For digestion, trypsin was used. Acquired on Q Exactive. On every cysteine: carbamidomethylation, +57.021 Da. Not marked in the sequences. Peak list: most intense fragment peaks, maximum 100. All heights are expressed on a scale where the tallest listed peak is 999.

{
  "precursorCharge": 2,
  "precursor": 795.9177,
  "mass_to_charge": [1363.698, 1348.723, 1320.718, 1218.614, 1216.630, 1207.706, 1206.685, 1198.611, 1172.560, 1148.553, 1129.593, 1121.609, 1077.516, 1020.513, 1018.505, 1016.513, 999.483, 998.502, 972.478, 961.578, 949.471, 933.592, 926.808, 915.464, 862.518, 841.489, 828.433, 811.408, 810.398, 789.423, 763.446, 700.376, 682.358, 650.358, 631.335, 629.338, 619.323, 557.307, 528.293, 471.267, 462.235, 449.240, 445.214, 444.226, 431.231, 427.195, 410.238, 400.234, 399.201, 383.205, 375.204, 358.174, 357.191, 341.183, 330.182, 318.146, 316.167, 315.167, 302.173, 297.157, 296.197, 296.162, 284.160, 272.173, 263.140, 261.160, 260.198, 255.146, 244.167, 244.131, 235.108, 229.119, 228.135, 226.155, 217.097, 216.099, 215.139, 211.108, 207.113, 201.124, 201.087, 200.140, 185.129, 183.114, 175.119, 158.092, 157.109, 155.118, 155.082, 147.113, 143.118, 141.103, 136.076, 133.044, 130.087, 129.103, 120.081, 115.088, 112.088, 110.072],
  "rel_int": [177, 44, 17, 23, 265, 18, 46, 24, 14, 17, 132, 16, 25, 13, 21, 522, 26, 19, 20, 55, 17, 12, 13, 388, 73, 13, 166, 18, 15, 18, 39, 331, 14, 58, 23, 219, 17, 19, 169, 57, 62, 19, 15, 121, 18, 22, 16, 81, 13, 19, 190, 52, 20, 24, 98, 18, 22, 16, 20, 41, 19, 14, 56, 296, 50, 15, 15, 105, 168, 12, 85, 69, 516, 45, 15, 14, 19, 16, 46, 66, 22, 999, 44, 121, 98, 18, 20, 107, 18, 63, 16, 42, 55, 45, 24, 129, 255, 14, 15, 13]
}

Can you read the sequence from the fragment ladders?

The precursor appears at m/z 795.9177 with charge 2+; its neutral mass is 1589.821 Da.

Here is the y series, read from the C-terminus and starting from water plus a proton (19.018):
y1 175.119: +156.101 = R
y2 272.173: +97.054 = P
y3 400.234: +128.061 = Q
y4 471.267: +71.033 = A
y5 528.293: +57.026 = G
y6 629.338: +101.045 = T
y7 700.376: +71.038 = A
y8 828.433: +128.057 = Q
y9 915.464: +87.031 = S
y10 1016.513: +101.049 = T
y11 1129.593: +113.080 = L/I
y12 1216.630: +87.037 = S
y13 1363.698: +147.068 = F
Delta mass, final y ion to intact peptide (MH+): 227.13 = possibly A + R, or L/I + N, or Q + V

b series, read from the N-terminus, beginning at a proton (1.007):
b2 228.135: +227.128 = possibly A + R, or L/I + N, or Q + V
b3 375.204: +147.069 = F
b4 462.235: +87.031 = S

The steps fix {227.128}FSLTSQATGAQPR, where a mass stands for residues that they leave open. L stands for leucine or isoleucine, which have the same mass.

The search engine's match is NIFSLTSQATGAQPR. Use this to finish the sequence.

227.128 = NI (calculated 227.127)
Its calculated mass is 1589.816 Da, and the precursor gives 1589.821.

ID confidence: secure
Annotated peaks: a2+ 200.14 | y10+ 1016.51 | b2+ 228.14 | y9+ 915.46 | y7+ 700.38 | y2+ 272.17 | y12+ 1216.63 | imm(F) 120.08 | y6+ 629.34 | b3+ 375.20 | y13+ 1363.70 | y5+ 528.29 | y8+ 828.43 | y11+ 1129.59 | b4-H2O+ 444.23 | internal-SL-H2O 183.11 | y2-NH3+ 255.15 | y1+ 175.12 | internal-FS 235.11 | y3+ 400.23 | internal-SL 201.12 | b4+ 462.24 | y4+ 471.27 | internal-SLT-H2O 284.16 | b3-NH3+ 358.17 | internal-FS-CO 207.11 | internal-AQP 297.16 | y10-NH3+ 999.48 | y12-H2O+ 1198.61 | b3-H2O+ 357.19 | y1-H2O+ 157.11 | internal-SLT 302.17 | b5-H2O+ 557.31 | internal-LT 215.14 | y10-H2O+ 998.50 | y3-NH3+ 383.21 | internal-FSLT 449.24 | y8-NH3+ 811.41 | y1-NH3+ 158.09 | b2-NH3+ 211.11 | b4-NH3+ 445.21 | internal-IF 261.16 | imm(R-NH3) 112.09 | internal-FS-H2O 217.10 | y13++ 682.36 | internal-SQ 216.10